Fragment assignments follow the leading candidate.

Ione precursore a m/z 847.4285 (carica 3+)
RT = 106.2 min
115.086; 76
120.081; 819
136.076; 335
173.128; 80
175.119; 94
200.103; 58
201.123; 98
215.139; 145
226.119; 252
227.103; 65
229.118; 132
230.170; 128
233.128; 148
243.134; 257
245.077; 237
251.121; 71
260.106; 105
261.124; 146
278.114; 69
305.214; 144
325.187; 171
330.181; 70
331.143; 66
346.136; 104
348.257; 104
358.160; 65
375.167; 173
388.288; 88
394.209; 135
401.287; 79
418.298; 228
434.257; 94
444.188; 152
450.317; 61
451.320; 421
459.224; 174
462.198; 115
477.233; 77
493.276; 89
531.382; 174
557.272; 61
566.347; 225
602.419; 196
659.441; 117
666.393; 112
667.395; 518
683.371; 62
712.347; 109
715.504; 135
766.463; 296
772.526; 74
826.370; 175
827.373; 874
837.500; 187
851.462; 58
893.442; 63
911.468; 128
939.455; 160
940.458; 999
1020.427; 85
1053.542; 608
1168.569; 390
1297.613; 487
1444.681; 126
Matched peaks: 451.32 y1; 566.35 y2; 667.40 y3; 766.46 y4; 837.50 y5; 434.26 b1; 712.35 b3; 827.37 b4; 940.46 b5; 1053.54 b6; 1168.57 b7; 1297.61 b8; 1444.68 b9; 173.13 internal VT-CO; 200.10 internal QA; 201.12 internal VT; 229.12 internal DL; 245.08 internal DE; 260.11 internal MQ; 331.14 internal MQA; 358.16 internal LDE; 120.08 Imm-F; 136.08 Imm-Y; 305.21 tag ion
Best match: (+304.21)-EYDDLLDEFMQAVTDK(+304.21)
Match probability: 0.99
Modified residues: a TMTpro tag on the N-terminus and a TMTpro tag on K16
Theoretical neutral mass: 2539.2649 Da
Mass error: -0.5 ppm
Share of listed intensity explained: 61%
Neutral mass: 2539.264 Da

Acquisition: The sample derives from Rattus norvegicus. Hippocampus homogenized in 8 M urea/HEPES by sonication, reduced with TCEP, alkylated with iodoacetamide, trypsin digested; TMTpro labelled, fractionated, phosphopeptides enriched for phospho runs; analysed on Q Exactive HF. Sample conditions: material: hippocampus; time: young adult (8 weeks old at start); tmt mix: ethanol gavage and water gavage rats; fraction: 22. The protein sample was treated with trypsin for digestion. Which instrument? Q Exactive HF.